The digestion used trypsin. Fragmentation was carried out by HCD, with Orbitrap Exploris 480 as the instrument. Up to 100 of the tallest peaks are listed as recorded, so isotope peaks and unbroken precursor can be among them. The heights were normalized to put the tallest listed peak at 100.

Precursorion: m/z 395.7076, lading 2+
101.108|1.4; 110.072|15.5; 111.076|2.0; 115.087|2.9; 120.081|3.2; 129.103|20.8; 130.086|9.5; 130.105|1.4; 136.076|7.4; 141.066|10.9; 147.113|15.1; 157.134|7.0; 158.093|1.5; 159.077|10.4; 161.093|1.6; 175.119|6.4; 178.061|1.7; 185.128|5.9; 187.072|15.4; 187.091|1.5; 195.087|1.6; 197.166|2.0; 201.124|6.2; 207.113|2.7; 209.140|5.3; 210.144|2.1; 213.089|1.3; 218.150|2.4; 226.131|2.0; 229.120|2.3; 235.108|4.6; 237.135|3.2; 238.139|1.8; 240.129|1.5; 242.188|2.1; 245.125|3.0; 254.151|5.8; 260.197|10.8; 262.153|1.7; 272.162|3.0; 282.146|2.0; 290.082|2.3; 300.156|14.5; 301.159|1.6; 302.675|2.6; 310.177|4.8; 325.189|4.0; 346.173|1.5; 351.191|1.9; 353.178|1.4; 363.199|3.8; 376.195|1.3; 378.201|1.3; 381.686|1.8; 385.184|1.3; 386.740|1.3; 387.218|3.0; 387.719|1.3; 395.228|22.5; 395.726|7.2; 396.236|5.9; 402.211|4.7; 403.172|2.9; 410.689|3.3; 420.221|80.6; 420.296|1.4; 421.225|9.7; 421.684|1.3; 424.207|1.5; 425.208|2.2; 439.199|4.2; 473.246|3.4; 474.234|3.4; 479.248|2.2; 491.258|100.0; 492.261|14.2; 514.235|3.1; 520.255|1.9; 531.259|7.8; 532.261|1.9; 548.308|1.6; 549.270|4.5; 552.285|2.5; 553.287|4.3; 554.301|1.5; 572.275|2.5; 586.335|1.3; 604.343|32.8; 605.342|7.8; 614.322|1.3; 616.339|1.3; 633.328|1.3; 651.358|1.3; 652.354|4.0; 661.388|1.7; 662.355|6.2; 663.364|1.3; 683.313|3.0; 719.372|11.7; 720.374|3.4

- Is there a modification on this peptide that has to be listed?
  No reportable modification.

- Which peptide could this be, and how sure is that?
  ADLAGTSR
Assignment confidence: high

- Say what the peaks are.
  157.134: int. LA-CO; 158.093: y1-NH3; 159.077: a2; 175.119: y1; 185.128: int. LA; 187.072: b2; 201.124: int. DL-CO; 229.120: int. DL; 245.125: y2-NH3; 262.153: y2; 272.162: a3; 282.146: b3-H2O; 300.156: b3; 301.159: b3 iso1; 302.675: y6^2+; 346.173: y3-NH3; 363.199: y3; 402.211: y4-H2O; 420.221: y4; 421.225: y4 iso1; 473.246: y5-H2O; 474.234: y5-NH3; 491.258: y5; 492.261: y5 iso1; 586.335: y6-H2O; 604.343: y6; 605.342: y6 iso1; 719.372: y7; 720.374: y7 iso1

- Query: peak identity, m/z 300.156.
  Ion: b3. m/z: 300.156. Corresponds to the first 3 residues (ADL), charge 1+.